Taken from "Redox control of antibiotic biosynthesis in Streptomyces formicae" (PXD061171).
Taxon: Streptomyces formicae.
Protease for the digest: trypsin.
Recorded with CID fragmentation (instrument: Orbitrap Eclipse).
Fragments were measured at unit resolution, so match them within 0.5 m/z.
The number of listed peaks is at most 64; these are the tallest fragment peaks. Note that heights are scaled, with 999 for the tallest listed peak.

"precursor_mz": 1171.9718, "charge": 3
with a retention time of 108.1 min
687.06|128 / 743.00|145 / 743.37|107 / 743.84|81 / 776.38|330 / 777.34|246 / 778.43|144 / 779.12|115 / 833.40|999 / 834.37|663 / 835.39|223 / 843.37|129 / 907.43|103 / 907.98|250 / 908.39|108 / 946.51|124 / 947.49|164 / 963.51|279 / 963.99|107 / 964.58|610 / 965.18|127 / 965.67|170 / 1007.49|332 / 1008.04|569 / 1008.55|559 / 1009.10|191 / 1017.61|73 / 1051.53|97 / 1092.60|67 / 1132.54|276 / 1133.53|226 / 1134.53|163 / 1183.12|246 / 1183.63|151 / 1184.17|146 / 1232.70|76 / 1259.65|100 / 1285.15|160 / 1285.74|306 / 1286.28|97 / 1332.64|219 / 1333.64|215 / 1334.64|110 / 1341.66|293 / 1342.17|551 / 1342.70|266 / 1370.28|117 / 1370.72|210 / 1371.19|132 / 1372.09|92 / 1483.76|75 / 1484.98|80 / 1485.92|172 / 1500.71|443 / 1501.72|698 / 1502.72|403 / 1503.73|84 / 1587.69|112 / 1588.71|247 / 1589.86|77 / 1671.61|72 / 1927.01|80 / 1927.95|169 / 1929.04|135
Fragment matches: y6 = 776.38, y7 = 833.40, y8 = 946.51, y9 = 1017.61, y10 = 1132.54, y12 = 1332.64, y14 = 1500.71, y15 = 1587.69, b7 = 963.51, b12 = 1484.98, b12²⁺ = 743.00, b15²⁺ = 907.98, b16 = 1927.01, b16²⁺ = 963.99, b17²⁺ = 1008.04, b23²⁺ = 1285.15, b24²⁺ = 1341.66, b21-NH3²⁺ or b21-H2O²⁺ = 1183.12, y7 iso1 = 834.37, y10 iso1 = 1133.53, y12 iso1 = 1333.64
Leading candidate: (ac)-STAATGK(tmtpro)PVVLIAEELSPATVDALGPDFEIR, 90%
Mods: acetylation on the N-terminus and a TMTpro tag on K7
Formula: C151[13C]7H258N36[15N]2O51
Theoretical neutral mass: 3512.8939 Da
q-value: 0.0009
Organism: Streptomyces formicae
Measured neutral mass: 3512.894 Da
Residues the ladder does not order: S1-K7, P8-I12, A13-E15, P18-A19, T20-V21, P26-R31